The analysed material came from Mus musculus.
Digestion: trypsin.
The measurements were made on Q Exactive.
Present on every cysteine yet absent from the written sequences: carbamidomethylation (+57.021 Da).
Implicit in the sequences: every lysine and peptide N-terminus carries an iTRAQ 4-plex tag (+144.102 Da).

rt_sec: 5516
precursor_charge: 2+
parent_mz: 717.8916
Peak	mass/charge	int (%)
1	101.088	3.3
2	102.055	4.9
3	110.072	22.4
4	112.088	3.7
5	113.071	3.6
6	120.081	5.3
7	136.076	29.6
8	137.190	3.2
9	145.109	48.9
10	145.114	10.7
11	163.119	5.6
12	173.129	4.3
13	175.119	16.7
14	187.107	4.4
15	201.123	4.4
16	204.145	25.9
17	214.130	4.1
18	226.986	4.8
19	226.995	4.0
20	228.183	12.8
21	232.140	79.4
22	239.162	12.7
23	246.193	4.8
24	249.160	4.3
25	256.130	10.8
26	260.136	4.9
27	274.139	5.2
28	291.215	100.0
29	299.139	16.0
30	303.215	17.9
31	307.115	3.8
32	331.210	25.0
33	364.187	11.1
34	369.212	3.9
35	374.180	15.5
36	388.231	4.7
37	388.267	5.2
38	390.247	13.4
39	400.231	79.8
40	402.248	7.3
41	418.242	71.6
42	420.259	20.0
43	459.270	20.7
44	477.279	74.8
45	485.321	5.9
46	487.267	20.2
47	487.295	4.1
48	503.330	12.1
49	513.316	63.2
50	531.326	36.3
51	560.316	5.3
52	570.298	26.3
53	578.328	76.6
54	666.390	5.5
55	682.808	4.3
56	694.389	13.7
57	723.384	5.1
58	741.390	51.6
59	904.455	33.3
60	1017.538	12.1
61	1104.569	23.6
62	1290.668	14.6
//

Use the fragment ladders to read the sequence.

From precursor m/z 717.8916 and charge 2+, the neutral mass comes to 1433.769 Da.

The y ions, taken from the C-terminus, build up from water plus a proton (19.018):
y1 291.215: +272.197 = K(+144.10)
y2 420.259: +129.044 = E
y3 477.279: +57.020 = G
y4 578.328: +101.049 = T
y5 741.390: +163.062 = Y
y6 904.455: +163.065 = Y
y7 1017.538: +113.083 = L/I
y8 1104.569: +87.031 = S
How far from the last y ion to MH+? 330.21 = a gap that may be S + V, after taking off the terminal +144.10 (this step gives no order)

b series (read from the N-terminus; start 1.007, a proton):
b1 232.140: +231.133 = S with the terminal +144.10
b2 331.210: +99.070 = V
b3 418.242: +87.032 = S
b4 531.326: +113.084 = L/I
b5 694.389: +163.063 = Y

It matches SVSLYYTGEK, which is 1433.765 Da by calculation. The masses do not tell L from I, so that choice is not read from the ladders.

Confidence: 0.99
Fragment ions: 102.055: imm. E | 136.076: imm. Y | 145.109: whole tag | 173.129: int(SL-CO) | 187.107: int(VS) | 201.123: int(SL) | 204.145: a1 | 232.140: b1 | 291.215: y1 | 303.215: a2 | 331.210: b2 | 364.187: int(SLY) | 390.247: a3 | 400.231: b3-H2O | 402.248: y2-H2O | 418.242: b3 | 420.259: y2 | 459.270: y3-H2O | 477.279: y3 | 503.330: a4 | 513.316: b4-H2O | 531.326: b4 | 560.316: y4-H2O | 578.328: y4 | 666.390: a5 | 694.389: b5 | 723.384: y5-H2O | 741.390: y5 | 904.455: y6 | 1017.538: y7 | 1104.569: y8